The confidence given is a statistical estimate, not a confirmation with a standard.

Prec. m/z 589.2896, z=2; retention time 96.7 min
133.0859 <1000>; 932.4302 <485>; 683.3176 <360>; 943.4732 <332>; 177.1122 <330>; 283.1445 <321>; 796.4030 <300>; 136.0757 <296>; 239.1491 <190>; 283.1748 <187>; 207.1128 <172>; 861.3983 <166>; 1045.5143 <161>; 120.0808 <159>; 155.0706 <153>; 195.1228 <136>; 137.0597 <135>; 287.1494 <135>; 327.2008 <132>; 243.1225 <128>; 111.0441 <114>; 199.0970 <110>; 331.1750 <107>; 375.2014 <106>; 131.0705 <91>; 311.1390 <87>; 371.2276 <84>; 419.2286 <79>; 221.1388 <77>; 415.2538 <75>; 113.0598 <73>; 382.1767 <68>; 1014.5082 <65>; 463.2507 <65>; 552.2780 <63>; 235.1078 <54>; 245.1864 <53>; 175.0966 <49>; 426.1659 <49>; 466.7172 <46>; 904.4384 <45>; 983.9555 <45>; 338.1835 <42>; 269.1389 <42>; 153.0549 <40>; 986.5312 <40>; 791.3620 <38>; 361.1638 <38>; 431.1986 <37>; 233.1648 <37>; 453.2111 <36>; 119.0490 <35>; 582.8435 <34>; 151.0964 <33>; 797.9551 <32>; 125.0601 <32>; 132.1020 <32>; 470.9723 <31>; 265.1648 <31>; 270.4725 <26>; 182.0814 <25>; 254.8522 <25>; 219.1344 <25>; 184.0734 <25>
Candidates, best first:
1) YAFLMVDRY [very high, 99%]
PTMs: none
Formula: C56H80N12O14S
Bonds covered: 8 of 8
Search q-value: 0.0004
Measured neutral mass: 1176.565 Da
Residues the ladder does not order: none
Fragment ions:
683.32: y5
943.47: y7
796.40: y6
136.08: imm Y
207.11: a2
120.08: imm F
382.18: b3
1014.51: y8
552.28: y4
235.11: b2
338.18: y2
453.21: y3
182.08: y1

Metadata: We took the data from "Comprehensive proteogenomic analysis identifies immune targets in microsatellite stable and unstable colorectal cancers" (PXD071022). The biological source of the sample is Homo sapiens. Sample details: material: primary tumor tissue (colon); clinical group: colorectal adenocarcinoma; extract: HLA class I peptides (W6/32 immunoprecipitation). Protease digestion: not performed. Instrument of acquisition: Orbitrap Ascend.